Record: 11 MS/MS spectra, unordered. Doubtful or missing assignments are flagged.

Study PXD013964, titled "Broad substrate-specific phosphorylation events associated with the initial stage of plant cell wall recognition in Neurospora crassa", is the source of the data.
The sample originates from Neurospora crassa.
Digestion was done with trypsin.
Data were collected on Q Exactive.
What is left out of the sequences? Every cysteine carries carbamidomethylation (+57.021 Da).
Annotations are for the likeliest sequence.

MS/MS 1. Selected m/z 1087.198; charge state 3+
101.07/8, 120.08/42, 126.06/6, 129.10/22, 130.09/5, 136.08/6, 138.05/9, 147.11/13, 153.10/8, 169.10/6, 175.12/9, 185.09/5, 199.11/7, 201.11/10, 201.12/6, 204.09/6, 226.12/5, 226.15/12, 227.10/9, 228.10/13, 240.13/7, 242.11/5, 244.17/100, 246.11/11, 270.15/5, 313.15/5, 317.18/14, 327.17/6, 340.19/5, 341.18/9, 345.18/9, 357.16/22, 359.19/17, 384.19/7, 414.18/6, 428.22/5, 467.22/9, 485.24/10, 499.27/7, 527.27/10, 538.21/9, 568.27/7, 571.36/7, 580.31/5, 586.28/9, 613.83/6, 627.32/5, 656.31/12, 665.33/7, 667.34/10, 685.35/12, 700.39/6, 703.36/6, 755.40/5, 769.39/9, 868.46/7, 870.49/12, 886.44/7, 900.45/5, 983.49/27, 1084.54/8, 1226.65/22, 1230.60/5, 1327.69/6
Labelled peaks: 147.11 is y1 +K, 244.17 is y2 +P, 359.19 is y3 +D, 700.39 is y6 +ELV, 870.49 is y8 +GL, 1226.65 is y11 +PMQ, 613.83 is y11(2+), 1327.69 is y12 +T, 246.11 is b3 +TSG, 345.18 is b4 +V, 703.36 is b8, 129.10 is y1-H2O, 130.09 is y1-NH3, 226.15 is y2-H2O, 341.18 is y3-H2O, 228.10 is b3-H2O, 327.17 is b4-H2O, 384.19 is b5-H2O, 485.24 is b6-H2O, 586.28 is b7-H2O, 685.35 is b8-H2O, 1230.60 is b15-H3PO4, 317.18 is a4, 199.11 is internal TP, 201.12 is internal TV, 357.16 is internal PMQ, 414.18 is internal PMQG, 428.22 is internal QGLE, 656.31 is internal PMQGLE, 101.07 is Imm-Q, 120.08 is Imm-F
Putative IDs:
1. TSGVGTTVGS[Phospho]ATAGTVSSLAFTPMQGLELVDPK: 0.30
2. TSGVGTTVGSATAGTVSS[Phospho]LAFTPMQGLELVDPK: 0.15
3. TSGVGTTVGSAT[Phospho]AGTVSSLAFTPMQGLELVDPK: 0.15
4. TSGVGTTVGSATAGT[Phospho]VSSLAFTPMQGLELVDPK: 0.10

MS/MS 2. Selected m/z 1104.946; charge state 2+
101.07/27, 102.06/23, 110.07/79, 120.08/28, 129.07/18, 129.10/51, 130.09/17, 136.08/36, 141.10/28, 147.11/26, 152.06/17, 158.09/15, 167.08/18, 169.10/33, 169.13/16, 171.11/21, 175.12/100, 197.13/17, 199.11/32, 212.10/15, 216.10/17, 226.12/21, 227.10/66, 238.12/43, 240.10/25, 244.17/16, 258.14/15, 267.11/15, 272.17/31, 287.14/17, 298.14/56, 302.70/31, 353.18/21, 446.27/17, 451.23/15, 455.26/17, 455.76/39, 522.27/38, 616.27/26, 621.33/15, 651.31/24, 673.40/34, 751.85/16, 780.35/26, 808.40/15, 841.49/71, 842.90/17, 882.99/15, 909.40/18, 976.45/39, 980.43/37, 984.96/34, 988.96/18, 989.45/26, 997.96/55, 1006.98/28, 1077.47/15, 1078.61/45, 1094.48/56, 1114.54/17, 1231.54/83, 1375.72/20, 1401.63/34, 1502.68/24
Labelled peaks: 175.12 is y1 +R, 451.23 is y3 +FE, 522.27 is y4 +A, 651.31 is y5 +E, 780.35 is y6 +E, 909.40 is y7 +E, 980.43 is y8 +A, 1094.48 is y9 +N, 1231.54 is y10 +H, 616.27 is y10(2+), 1401.63 is y12 +GL, 1502.68 is y13 +T, 751.85 is y13(2+), 808.40 is y14(2+) +L, 158.09 is y1-NH3, 287.14 is y2-NH3, 842.90 is y15-H3PO4(2+), 102.06 is Imm-E, 110.07 is Imm-H, 120.08 is Imm-F
Putative IDs:
1. AS[Phospho]STS[Phospho]LTGLHNAEEEAFER: 0.35
2. ASST[Phospho]S[Phospho]LTGLHNAEEEAFER: 0.25
3. ASS[Phospho]TS[Phospho]LTGLHNAEEEAFER: 0.20
4. AS[Phospho]S[Phospho]TSLTGLHNAEEEAFER: 0.05

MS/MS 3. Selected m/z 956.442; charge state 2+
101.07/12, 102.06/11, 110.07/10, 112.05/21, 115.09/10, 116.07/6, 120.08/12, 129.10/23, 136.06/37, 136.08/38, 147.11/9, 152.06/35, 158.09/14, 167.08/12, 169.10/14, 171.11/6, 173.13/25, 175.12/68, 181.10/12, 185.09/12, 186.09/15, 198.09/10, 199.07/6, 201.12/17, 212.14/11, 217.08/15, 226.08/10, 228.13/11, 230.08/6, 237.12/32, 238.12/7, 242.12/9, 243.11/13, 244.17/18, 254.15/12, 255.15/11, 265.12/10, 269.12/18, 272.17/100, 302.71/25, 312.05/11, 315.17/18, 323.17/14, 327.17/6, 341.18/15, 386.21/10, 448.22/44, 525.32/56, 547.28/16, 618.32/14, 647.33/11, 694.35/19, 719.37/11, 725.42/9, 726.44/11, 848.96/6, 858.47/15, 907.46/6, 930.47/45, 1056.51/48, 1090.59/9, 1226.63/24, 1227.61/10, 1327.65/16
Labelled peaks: 175.12 is y1 +R, 448.22 is y4 +GSE, 547.28 is y5 +V, 618.32 is y6 +A, 719.37 is y7 +T, 930.47 is y9 +PN, 201.12 is b2 +SL, 315.17 is b3 +N, 386.21 is b4 +A, 158.09 is y1-NH3, 1056.51 is y11-H3PO4, 1226.63 is y13-H3PO4, 1327.65 is y14-H3PO4, 173.13 is a2, 907.46 is parent-H3PO4(2+), 228.13 is internal GIG, 102.06 is Imm-E
Putative IDs:
1. SLNATTGIGS[Phospho]PNTAVGSER: 0.99
Calculated monoisotopic mass: 1910.8735 Da | Share of listed intensity explained: 34% | Cleavages seen: 9 of 18 | Residues the ladder does not order: S1-L2, T5-S10, P11-N12, G16-E18

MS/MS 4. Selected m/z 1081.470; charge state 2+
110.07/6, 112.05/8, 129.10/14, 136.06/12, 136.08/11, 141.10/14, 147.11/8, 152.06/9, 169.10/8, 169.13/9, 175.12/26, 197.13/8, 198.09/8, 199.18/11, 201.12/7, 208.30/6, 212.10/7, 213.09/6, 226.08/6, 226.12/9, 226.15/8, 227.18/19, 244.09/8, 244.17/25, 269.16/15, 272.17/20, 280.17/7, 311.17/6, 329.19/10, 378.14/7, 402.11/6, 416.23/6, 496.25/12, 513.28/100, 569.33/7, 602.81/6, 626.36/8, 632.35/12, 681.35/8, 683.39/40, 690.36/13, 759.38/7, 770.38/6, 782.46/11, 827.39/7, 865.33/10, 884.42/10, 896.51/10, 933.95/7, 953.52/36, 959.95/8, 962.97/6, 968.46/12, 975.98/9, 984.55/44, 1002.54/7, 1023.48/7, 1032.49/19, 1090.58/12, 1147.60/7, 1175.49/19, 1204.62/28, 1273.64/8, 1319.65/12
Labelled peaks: 175.12 is y1 +R, 272.17 is y2 +P, 329.19 is y3 +G, 416.23 is y4 +S, 513.28 is y5 +P, 626.36 is y6 +L, 683.39 is y7 +G, 782.46 is y8 +V, 953.52 is y10 +GN, 1090.58 is y11 +H, 1147.60 is y12 +G, 1204.62 is y13 +G, 602.81 is y13(2+), 1319.65 is y14 +D, 770.38 is y16(2+) +GY, 827.39 is y18(2+) +GG, 884.42 is y20(2+) +GG, 933.95 is y21(2+) +V, 496.25 is y5-NH3, 968.46 is y22-H3PO4(2+), 198.09 is b3-H3PO4, 1032.49 is parent-H3PO4(2+), 110.07 is Imm-H, 136.08 is Imm-Y
Putative IDs:
1. AGS[Phospho]VGGGGGYDGGHGNVGLPSGPR: 0.99
Calculated monoisotopic mass: 2160.9338 Da | Share of listed intensity explained: 50% | Cleavages seen: 17 of 23 | Residues the ladder does not order: A1-S3, G9-Y10, G15-N16

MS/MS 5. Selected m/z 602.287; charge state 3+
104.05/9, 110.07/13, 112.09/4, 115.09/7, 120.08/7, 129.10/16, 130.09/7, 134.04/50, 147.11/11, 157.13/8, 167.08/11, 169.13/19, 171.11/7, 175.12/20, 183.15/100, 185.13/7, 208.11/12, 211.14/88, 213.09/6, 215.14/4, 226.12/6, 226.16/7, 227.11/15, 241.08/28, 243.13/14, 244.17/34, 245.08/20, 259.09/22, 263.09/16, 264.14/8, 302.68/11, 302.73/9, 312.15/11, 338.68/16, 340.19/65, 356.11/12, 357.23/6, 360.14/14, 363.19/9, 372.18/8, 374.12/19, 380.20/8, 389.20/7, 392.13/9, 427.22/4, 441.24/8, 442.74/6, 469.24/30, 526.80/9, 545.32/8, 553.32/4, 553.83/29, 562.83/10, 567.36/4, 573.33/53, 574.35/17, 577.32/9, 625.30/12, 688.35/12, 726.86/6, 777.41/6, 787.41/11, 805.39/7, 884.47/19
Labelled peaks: 147.11 is y1 +K, 363.19 is y3 +SE, 573.33 is y5 +PL, 688.35 is y6 +D, 884.47 is y8 +PV, 442.74 is y8(2+), 129.10 is y1-H2O, 130.09 is y1-NH3, 227.11 is b2-NH3, 625.30 is b6-H3PO4, 112.09 is Imm-R-NH3
Putative IDs:
1. SRPQSS[Phospho]PTPVDPLSEK: 0.50
2. SRPQS[Phospho]SPTPVDPLSEK: 0.20
3. SRPQSSPT[Phospho]PVDPLSEK: 0.15

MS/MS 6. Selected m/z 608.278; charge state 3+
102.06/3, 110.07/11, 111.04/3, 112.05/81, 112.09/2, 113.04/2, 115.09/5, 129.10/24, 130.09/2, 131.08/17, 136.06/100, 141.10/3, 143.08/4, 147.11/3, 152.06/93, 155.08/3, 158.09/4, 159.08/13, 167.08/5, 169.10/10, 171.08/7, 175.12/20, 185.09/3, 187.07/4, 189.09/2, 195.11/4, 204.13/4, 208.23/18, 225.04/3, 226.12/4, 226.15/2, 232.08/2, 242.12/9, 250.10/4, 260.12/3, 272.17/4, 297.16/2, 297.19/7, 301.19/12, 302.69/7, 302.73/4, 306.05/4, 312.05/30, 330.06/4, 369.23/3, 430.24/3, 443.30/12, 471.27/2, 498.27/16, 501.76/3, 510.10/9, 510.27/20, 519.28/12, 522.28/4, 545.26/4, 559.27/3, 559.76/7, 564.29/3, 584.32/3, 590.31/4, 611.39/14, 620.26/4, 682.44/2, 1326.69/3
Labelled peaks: 147.11 is y1 +K, 443.30 is y4 +PAK, 611.39 is y6 +PA, 682.44 is y7 +A, 159.08 is b2 +SA, 545.26 is b6, 129.10 is y1-H2O, 130.09 is y1-NH3, 131.08 is a2, 102.06 is Imm-E
Putative IDs:
1. SAGEISNDDT[Phospho]AAPAPAKK: 0.60
2. SAGEIS[Phospho]NDDTAAPAPAKK: 0.25

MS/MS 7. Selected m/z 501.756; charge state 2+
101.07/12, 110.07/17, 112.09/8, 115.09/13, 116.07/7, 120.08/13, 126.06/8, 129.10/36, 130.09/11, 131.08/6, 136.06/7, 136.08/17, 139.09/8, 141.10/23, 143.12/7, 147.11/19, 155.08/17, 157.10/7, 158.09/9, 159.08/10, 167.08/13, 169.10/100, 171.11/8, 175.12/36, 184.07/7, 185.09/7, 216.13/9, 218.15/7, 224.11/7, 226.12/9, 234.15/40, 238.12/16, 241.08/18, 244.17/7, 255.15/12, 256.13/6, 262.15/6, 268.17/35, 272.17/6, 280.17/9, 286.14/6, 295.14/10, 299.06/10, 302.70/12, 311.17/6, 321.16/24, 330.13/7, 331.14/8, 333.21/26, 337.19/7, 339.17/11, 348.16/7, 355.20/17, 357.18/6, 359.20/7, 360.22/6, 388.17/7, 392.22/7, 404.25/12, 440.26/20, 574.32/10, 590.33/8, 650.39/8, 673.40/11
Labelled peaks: 147.11 is y1 +K, 218.15 is y2 +A, 360.22 is y4 +AA, 574.32 is y6 +VD, 673.40 is y7 +V, 330.13 is b3 +[Acetyl]-TDA, 129.10 is y1-H2O, 130.09 is y1-NH3, 241.08 is b2-H2O, 116.07 is a1
Putative IDs:
1. [Acetyl]-TDAVVDAAAK: 0.90
Calculated monoisotopic mass: 1001.5029 Da | Share of listed intensity explained: 15% | Cleavages seen: 5 of 9 | Residues the ladder does not order: T1-A3, V5-D6

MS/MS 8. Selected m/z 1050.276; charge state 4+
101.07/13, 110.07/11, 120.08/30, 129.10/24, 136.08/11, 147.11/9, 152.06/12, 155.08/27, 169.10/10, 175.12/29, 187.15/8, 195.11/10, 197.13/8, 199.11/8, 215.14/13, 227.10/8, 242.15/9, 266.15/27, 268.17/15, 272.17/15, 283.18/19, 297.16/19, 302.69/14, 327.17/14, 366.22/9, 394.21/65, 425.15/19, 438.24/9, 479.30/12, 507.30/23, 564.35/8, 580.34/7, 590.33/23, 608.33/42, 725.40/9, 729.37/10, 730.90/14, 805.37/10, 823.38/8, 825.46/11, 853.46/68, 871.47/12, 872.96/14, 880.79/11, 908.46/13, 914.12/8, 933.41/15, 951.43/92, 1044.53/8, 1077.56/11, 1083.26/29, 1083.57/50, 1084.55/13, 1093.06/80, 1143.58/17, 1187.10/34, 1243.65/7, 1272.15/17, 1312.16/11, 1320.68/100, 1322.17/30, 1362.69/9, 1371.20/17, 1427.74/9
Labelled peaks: 175.12 is y1 +R, 1077.56 is y10, 1362.69 is y13 +PTS, 872.96 is y16(2+) +PER, 908.46 is y17(2+) +A, 1044.53 is y20(2+) +GNT, 1093.06 is y21(2+) +P, 1143.58 is y22(2+) +T, 1187.10 is y23(2+) +S, 1243.65 is y24(2+) +L, 1272.15 is y25(2+) +G, 1320.68 is y26(2+) +P, 880.79 is y26(3+), 1371.20 is y27(2+) +T, 1427.74 is y28(2+) +L, 425.15 is b3 +SRT[Phospho], 823.38 is b7, 951.43 is b8 +Q, 729.37 is b13(2+), 1084.55 is b21(2+), 1312.16 is y26-NH3(2+), 327.17 is b3-H3PO4, 725.40 is b7-H3PO4, 805.37 is b7-H2O, 853.46 is b8-H3PO4, 933.41 is b8-H2O, 730.90 is b14-H3PO4(2+), 155.08 is internal PG, 169.10 is internal PA, 187.15 is internal TL-CO, 195.11 is internal PP, 197.13 is internal TL-H2O, 199.11 is internal TP, 215.14 is internal TL, 227.10 is internal PE, 242.15 is internal LQ, 266.15 is internal PPA, 268.17 is internal PGL, 297.16 is internal PAQ, 394.21 is internal QPPA, 507.30 is internal PPAQL, 101.07 is Imm-Q, 120.08 is Imm-F
Putative IDs:
1. SRT[Phospho]PSTLQPPAQLTPGLSTPGNTAPERPTSGLGLESFAQR: 0.65
2. S[Phospho]RTPSTLQPPAQLTPGLSTPGNTAPERPTSGLGLESFAQR: 0.25

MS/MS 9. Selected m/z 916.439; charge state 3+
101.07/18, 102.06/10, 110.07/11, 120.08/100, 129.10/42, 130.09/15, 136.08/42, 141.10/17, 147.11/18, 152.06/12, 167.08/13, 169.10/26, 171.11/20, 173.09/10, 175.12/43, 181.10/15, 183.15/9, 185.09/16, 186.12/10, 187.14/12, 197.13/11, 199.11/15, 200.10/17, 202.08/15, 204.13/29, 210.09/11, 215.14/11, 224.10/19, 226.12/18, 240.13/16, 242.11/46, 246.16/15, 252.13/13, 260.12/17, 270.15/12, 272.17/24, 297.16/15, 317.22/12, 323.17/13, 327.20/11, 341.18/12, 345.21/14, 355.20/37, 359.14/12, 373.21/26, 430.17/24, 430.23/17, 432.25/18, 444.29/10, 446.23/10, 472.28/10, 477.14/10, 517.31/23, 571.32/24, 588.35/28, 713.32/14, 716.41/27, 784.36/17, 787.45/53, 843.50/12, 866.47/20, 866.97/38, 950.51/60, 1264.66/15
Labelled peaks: 175.12 is y1 +R, 246.16 is y2 +A, 517.31 is y5 +SAL, 588.35 is y6 +A, 716.41 is y7 +Q, 787.45 is y8 +A, 950.51 is y9 +Y, 1264.66 is y12 +SNL, 260.12 is b3 +AST, 373.21 is b4 +L, 472.28 is b5 +V, 571.32 is y6-NH3, 242.11 is b3-H2O, 355.20 is b4-H2O, 345.21 is a4, 444.29 is a5, 477.14 is internal PS[Phospho]PD, 101.07 is Imm-Q, 102.06 is Imm-E, 136.08 is Imm-Y
Putative IDs:
1. ASTLVPS[Phospho]PDSEYGVSNLYAQASALAR: 0.60
2. ASTLVPSPDSEY[Phospho]GVSNLYAQASALAR: 0.15
3. ASTLVPSPDS[Phospho]EYGVSNLYAQASALAR: 0.10

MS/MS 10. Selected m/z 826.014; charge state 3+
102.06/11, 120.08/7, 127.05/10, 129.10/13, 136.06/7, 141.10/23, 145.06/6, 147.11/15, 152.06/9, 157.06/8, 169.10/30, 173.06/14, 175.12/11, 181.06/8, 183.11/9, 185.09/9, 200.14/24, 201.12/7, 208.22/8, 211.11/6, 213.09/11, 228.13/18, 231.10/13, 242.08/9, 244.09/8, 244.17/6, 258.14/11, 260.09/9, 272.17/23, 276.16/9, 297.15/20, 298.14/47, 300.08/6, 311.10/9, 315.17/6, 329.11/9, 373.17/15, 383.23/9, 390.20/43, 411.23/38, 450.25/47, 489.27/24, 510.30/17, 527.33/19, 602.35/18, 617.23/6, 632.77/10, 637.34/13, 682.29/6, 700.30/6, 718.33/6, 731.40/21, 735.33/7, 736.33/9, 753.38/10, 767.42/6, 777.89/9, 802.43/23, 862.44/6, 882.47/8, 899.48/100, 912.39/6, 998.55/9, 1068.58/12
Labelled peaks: 147.11 is y1 +K, 276.16 is y2 +E, 390.20 is y3 +N, 489.27 is y4 +V, 602.35 is y5 +L, 731.40 is y6 +E, 802.43 is y7 +A, 899.48 is y8 +P, 450.25 is y8(2+), 998.55 is y9 +V, 173.06 is b2 +GD, 260.09 is b3 +S, 129.10 is y1-H2O, 258.14 is y2-H2O, 373.17 is y3-NH3, 882.47 is y8-NH3, 242.08 is b3-H2O, 329.11 is b4-H2O, 700.30 is b8-H3PO4, 912.39 is b10-H3PO4, 145.06 is a2, 141.10 is internal PA-CO, 169.10 is internal PA, 185.09 is internal PD-CO, 213.09 is internal PD, 231.10 is internal TE, 244.09 is internal NE, 298.14 is internal PAE, 411.23 is internal PAEL, 510.30 is internal PAELV, 102.06 is Imm-E
Putative IDs:
1. GDSSAGS[Phospho]RPDS[Phospho]ATEVPAELVNEK: 0.35
2. GDSS[Phospho]AGSRPDS[Phospho]ATEVPAELVNEK: 0.20
3. GDSSAGS[Phospho]RPDSAT[Phospho]EVPAELVNEK: 0.20
4. GDSS[Phospho]AGSRPDSAT[Phospho]EVPAELVNEK: 0.15

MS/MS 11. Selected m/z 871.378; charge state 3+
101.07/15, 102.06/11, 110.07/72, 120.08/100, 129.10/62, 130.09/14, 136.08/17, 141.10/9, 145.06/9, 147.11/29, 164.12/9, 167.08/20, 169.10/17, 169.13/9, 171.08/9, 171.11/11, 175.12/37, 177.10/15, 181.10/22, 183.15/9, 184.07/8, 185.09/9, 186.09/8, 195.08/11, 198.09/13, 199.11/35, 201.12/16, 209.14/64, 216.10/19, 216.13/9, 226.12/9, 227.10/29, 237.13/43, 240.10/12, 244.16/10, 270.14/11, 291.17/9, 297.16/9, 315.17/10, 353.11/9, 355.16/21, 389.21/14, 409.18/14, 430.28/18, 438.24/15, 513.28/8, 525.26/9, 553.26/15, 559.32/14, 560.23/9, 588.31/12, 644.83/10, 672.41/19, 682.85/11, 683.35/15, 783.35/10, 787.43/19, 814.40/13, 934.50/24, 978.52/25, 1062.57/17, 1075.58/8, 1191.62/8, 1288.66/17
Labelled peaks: 175.12 is y1 +R, 430.28 is y4 +AAL, 559.32 is y5 +E, 672.41 is y6 +L, 787.43 is y7 +D, 934.50 is y8 +F, 1062.57 is y9 +Q, 1191.62 is y10 +E, 1288.66 is y11 +P, 644.83 is y11(2+), 186.09 is b2 +GQ, 553.26 is b5 +MHV, 783.35 is b7 +ET, 525.26 is a5, 355.16 is internal PEQ, 101.07 is Imm-Q, 102.06 is Imm-E, 110.07 is Imm-H, 120.08 is Imm-F
Putative IDs:
1. GQMHVETSSES[Phospho]APEQFDLEAALR: 0.40
2. GQMHVETS[Phospho]SESAPEQFDLEAALR: 0.25
3. GQMHVETSS[Phospho]ESAPEQFDLEAALR: 0.25